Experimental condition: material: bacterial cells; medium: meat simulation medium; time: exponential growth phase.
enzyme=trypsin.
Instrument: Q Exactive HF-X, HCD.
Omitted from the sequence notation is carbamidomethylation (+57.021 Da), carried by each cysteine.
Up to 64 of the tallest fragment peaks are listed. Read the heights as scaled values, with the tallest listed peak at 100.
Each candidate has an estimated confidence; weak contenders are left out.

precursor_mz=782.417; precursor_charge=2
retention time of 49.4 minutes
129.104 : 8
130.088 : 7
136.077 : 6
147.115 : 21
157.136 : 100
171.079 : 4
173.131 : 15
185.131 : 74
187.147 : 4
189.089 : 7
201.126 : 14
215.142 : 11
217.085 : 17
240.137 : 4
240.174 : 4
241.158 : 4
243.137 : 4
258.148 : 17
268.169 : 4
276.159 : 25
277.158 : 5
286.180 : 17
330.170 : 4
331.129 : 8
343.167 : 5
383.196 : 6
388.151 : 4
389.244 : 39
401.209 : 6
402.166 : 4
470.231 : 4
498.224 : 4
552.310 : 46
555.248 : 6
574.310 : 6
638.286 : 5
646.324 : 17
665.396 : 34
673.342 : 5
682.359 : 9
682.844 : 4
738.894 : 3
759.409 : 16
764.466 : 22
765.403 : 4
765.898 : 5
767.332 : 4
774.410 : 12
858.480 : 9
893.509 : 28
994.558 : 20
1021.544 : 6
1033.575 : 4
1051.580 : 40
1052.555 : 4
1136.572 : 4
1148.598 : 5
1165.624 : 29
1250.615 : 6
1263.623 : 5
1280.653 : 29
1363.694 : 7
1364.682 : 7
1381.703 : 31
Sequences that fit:
* SILNDYVIGQDQAK	firm, 99%
Modifications: none
Backbone bonds with an ion: 9 of 13
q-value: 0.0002
From protein: ATP-dependent Clp protease ATP-binding subunit ClpX (clpX, A0AAW9K002)
Position in protein: 69-82
Observed mass: 1562.819 Da
Residues the ladder does not order: G9-A13
Peak identities: 147.115: y1; 646.324: y6; 759.409: y7; 173.131: a2; 201.126: b2; 682.359: y12++; 858.480: y8; 129.104: y1-H2O; 1363.694: y12; 130.088: y1-NH3; 136.077: imm Y; 1250.615: y11; 1021.544: y9; 673.342: y12-H2O++; 1136.572: y10; 738.894: y13++